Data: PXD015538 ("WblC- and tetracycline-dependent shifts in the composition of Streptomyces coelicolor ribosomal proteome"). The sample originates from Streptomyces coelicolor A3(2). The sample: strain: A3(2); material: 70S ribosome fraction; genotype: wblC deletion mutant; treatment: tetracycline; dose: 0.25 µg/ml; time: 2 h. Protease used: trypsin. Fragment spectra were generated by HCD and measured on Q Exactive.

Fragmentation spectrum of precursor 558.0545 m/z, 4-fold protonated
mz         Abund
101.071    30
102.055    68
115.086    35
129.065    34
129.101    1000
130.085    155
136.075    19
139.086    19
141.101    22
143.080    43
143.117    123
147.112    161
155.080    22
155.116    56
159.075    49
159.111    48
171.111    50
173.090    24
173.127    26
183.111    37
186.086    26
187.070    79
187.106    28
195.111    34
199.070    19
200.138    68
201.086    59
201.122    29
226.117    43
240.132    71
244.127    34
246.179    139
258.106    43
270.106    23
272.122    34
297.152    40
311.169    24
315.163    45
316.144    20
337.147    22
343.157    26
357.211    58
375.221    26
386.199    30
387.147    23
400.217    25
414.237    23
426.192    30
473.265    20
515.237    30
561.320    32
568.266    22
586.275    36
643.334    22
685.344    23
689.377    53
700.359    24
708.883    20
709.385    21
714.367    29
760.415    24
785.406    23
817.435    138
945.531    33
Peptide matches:
1) VAKDAAEKAAESLKGAGASVEVK | 0.99
Elemental formula: C95H165N27O34 | Calculated monoisotopic mass: 2228.2012 Da | Error: -5.5 ppm | Explained intensity: 65% | Cleavages seen: 11 of 22 | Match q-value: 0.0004 | Protein: Large ribosomal subunit protein bL12 (rplL, P41102) | Measured neutral mass: 2228.189 Da | Order not shown by the fragments: V1-A2, K3-E7, A9-L13, G17-A18, S19-V20
Explained peaks: 129.101 = y(1)-H2O, 147.112 = y(1), 130.085 = y(1)-NH3, 246.179 = y(2), 817.435 = y(9), 143.117 = a(2), 102.055 = imm(E), 357.211 = y(3)-H2O, 689.377 = y(7), 171.111 = b(2), 315.163 = internal AKD, 258.106 = internal DAA, 272.122 = internal AAE, 945.531 = y(10), 561.320 = y(5), 386.199 = internal AKDA, 375.221 = y(3), 186.086 = internal GAG, 400.217 = y(9)-H2O++, 760.415 = y(8), 387.147 = internal DAAE, 685.344 = b(7), 141.101 = b(3)-H2O++, 709.385 = y(15)++ isotope, 708.883 = y(15)++, 473.265 = y(10)++